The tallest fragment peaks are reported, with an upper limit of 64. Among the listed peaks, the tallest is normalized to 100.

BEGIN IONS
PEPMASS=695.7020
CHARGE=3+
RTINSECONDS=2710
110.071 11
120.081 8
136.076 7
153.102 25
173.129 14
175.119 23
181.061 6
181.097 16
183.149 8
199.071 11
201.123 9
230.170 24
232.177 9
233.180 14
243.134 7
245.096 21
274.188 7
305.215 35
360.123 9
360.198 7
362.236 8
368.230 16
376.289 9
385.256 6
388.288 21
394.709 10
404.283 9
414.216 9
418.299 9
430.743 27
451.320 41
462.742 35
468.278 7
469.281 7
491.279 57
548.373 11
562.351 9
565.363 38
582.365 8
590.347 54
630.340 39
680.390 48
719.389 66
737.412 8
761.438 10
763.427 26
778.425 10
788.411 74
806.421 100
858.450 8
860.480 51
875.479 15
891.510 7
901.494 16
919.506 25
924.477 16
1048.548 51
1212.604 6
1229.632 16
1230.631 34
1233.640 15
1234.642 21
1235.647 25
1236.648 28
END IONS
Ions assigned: 806.421 is b5; 788.411 is b5-H2O; 719.389 is b4; 491.279 is b2; 590.347 is b3; 860.480 is y5-CH4SO; 1048.548 is b7; 680.390 is y3; 451.320 is y1; 565.363 is y2; 305.215 is tag ion; 462.742 is y5 2+; 430.743 is y5-CH4SO 2+; 763.427 is y4-CH4SO; 919.506 is b6; 245.096 is internal-PM[Oxidation]; 901.494 is b6-H2O; 924.477 is y5; 173.129 is internal-SI-CO; 778.425 is a5; 562.351 is a3; 414.216 is y4 2+; 201.123 is internal-SI; 360.123 is internal-PM[Oxidation]D; 362.236 is b1; 243.134 is internal-IE; 891.510 is a6
Possible sequences:
#1 [TMTpro]-GEVESIELPM[Oxidation]DNK[TMTpro]	near certain
Calculated mass: 2084.0957 Da
Precursor error: -5.5 ppm
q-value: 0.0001
From protein: Heterogeneous nuclear ribonucleoprotein D0 (HNRNPD, Q14103)
Protein positions: 206-218
Observed mass: 2084.084 Da

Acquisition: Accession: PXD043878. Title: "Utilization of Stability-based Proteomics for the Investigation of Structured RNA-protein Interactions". Species: Homo sapiens. Conditions of this sample: strain: LNCaP; material: nuclear lysate. Cleavage enzyme: trypsin. MS/MS on Orbitrap Exploris 480, fragmentation by HCD.